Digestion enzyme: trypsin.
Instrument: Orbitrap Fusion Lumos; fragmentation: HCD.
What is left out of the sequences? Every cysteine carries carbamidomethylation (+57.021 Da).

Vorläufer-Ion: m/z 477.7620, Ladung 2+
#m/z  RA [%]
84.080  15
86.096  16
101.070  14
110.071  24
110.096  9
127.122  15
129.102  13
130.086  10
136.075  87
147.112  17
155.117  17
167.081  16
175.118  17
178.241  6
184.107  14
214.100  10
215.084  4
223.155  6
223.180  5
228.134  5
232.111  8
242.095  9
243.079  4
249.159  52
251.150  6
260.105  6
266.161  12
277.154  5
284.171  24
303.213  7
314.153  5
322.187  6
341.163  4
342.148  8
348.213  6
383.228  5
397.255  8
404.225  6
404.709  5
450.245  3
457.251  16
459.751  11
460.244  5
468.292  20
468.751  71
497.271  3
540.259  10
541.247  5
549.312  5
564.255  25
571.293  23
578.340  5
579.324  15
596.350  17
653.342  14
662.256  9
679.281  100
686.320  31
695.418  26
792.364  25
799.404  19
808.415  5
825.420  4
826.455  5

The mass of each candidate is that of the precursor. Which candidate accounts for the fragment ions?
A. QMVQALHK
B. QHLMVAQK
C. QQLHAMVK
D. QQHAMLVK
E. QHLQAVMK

Option A, QMVQALHK. How many b and y ions match? 11 for A, 4 for B, 4 for C, 4 for D and 4 for E.

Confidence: 99%
Labelled peaks: 84.08 -> imm. K-17; 86.10 -> imm. L/I; 101.07 -> a1; 110.07 -> imm. H; 129.10 -> y1-18; 130.09 -> y1-17; 147.11 -> y1; 232.11 -> a2; 242.10 -> b2-18; 243.08 -> b2-17; 260.11 -> b2; 266.16 -> y2-18; 284.17 -> y2; 322.19 -> int ALH; 341.16 -> b3-18; 342.15 -> b3-17; 348.21 -> y6(2+); 397.26 -> y3; 404.71 -> b7(2+); 450.25 -> int QALH; 468.29 -> y4; 540.26 -> b5-18; 541.25 -> b5-17; 579.32 -> y5-17; 596.35 -> y5; 653.34 -> b6-18; 695.42 -> y6; 808.42 -> b7; 826.46 -> y7
Probable co-eluting peptide: YLDCTQR, charge 2, m/z 478.22; its peaks: 175.12 -> y1; 277.15 -> b2; 404.23 -> y3; 564.26 -> y4; 679.28 -> y5; 792.36 -> y6